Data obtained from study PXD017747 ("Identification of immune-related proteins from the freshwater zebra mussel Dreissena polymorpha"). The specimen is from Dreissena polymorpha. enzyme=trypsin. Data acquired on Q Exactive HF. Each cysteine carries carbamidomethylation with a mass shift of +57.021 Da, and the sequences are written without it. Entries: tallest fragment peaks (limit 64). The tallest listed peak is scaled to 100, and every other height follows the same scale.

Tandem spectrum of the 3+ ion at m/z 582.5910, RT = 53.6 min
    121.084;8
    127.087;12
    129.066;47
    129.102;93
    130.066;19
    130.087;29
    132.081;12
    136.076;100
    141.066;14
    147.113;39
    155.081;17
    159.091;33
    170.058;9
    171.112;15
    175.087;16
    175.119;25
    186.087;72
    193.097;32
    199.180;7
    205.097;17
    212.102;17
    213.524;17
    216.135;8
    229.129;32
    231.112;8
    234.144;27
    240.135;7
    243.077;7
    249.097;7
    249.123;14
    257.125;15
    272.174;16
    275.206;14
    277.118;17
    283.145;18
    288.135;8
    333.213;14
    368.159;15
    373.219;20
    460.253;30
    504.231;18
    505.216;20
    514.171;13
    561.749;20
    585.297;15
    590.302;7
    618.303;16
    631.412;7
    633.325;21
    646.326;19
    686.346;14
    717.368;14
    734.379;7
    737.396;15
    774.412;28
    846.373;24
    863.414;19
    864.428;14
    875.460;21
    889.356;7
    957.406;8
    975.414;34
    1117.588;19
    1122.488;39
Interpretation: GAGAFGYFECTHDVSK
Confidence in the match: 99%
Modified residues: only the fixed ones | Molecular formula: C77H108N20O25S | Calculated mass: 1744.7515 Da | Precursor mass error: -0.2 ppm | Backbone bonds with an ion: 11 of 15 | Precursor neutral mass: 1744.751 Da | Stretches of unproven order: G1-A2, F5-Y7, H12-D13
Fragment matches: 129.066 [b2]; 129.102 [y1-H2O]; 130.087 [y1-NH3]; 136.076 [imm. Y]; 147.113 [y1]; 186.087 [b3]; 216.135 [y2-H2O]; 229.129 [a4]; 234.144 [y2]; 257.125 [b4]; 333.213 [y3]; 368.159 [FGY internal]; 514.171 [CTHD internal]; 561.749 [y9(2+)]; 585.297 [y5]; 686.346 [y6]; 846.373 [y7]; 957.406 [y8-H2O]; 975.414 [y8]; 1122.488 [y9]